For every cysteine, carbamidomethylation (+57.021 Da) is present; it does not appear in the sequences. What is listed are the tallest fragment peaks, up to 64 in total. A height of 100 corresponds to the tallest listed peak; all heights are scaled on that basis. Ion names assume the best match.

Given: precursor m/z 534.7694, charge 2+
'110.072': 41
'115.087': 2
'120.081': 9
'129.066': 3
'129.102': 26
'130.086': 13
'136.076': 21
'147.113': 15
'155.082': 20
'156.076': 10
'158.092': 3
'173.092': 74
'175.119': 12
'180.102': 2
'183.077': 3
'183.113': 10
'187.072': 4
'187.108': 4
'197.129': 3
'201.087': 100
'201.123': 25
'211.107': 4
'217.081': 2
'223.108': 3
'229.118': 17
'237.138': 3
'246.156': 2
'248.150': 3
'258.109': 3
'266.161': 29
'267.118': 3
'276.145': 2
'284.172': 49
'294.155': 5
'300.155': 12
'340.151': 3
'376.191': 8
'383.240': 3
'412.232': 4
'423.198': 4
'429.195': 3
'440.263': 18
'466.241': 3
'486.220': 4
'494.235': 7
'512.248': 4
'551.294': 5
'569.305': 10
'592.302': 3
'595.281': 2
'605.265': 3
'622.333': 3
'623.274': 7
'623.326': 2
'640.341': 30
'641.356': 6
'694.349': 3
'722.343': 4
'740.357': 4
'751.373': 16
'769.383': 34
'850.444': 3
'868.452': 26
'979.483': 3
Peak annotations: immonium H = 110.072; y1-H2O = 129.102; y1-NH3 = 130.086; y1 = 147.113; a2 = 173.092; b2-H2O = 183.077; internal EG = 187.072; b2 = 201.087; internal EV-CO = 201.123; internal EV-H2O = 211.107; internal EV = 229.118; internal AEG = 258.109; y2-H2O = 266.161; y2 = 284.172; internal GVH = 294.155; b3 = 300.155; y7-H2O++ = 376.191; y3 = 383.240; internal EGVH = 423.198; b4 = 429.195; y4 = 440.263; y5-H2O = 551.294; y5 = 569.305; y6-H2O = 622.333; y6 = 640.341; y7-H2O = 751.373; y7 = 769.383; y8-H2O = 850.444; y8 = 868.452; y9-H2O = 979.483
Top candidate: AEVEAEGVHK, almost certain
Modified residues: none
Elemental formula: C45H73N13O17
Cleavages seen: 8 of 9
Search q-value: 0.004
Protein match: DNA topoisomerase 2 (LOC118272495, A0A2H1VFE3)
Taxon: Spodoptera frugiperda
Specificity: one end was not made by the enzyme
Stretches of unproven order: A1-E2

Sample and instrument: The study's record names Spodoptera frugiperda and Trichoplusia ni. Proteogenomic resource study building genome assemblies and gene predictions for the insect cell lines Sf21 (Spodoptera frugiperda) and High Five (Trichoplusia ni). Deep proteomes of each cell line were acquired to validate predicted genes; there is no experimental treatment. Proteins were digested with trypsin. These are deconvoluted peaks, so an ion of higher charge, the precursor included, can appear at its 1+ m/z.